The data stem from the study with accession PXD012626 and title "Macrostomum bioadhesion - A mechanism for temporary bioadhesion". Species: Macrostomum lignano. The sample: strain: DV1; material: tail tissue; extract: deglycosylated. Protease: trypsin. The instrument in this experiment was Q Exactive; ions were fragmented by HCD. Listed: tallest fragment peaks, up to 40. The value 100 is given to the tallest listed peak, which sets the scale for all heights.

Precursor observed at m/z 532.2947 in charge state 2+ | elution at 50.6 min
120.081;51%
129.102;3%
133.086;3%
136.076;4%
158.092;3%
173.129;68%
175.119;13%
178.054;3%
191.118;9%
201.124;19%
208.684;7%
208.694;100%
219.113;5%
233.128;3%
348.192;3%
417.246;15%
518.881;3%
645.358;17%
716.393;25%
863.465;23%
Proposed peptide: SLFALDLER - very strong
PTMs: none
Molecular formula: C48H78N12O15
Calculated mass: 1062.5710 Da
Intensity explained: 67%
Measured neutral mass: 1062.575 Da
Fragment annotation:
175.119: y1
417.246: y3
645.358: y5
716.393: y6
863.465: y7
201.124: b2
348.192: b3
158.092: y1-NH3
173.129: a2
191.118: int(FA-CO)
219.113: int(FA)
120.081: imm F